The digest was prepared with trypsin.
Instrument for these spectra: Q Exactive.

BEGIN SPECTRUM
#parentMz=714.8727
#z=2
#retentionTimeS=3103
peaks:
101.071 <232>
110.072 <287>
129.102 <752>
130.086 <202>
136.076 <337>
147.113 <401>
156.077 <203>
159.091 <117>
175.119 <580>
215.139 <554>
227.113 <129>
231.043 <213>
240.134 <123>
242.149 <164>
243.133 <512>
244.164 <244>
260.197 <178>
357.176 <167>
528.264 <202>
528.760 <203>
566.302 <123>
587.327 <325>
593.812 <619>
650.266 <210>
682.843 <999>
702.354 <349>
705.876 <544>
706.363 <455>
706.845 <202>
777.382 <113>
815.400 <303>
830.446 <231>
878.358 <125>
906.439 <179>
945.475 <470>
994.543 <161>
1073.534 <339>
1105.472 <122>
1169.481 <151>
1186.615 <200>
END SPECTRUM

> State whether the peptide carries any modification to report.
No.

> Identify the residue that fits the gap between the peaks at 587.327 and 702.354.
Between the peaks lies a gap of 115.027, matching aspartate (D), for which the residue mass is 115.027.

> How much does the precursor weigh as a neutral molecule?
It is 1427.731 Da, since (m/z − 1.00728) × 2 gives that value.

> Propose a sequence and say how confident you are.
EILQDKDGLNQR - 0.99

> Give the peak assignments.
101.071 = Q immonium | 175.119 = y(1) | 215.139 = a(2) | 242.149 = int(LQ) | 243.133 = b(2) | 357.176 = int(LQD) | 528.264 = y(9)-H2O^2+ | 528.760 = y(9)-NH3^2+ | 587.327 = y(5) | 593.812 = y(10)^2+ | 702.354 = y(6) | 705.876 = precursor-H2O^2+ | 706.363 = precursor-NH3^2+ | 830.446 = y(7) | 945.475 = y(8) | 1073.534 = y(9) | 1186.615 = y(10)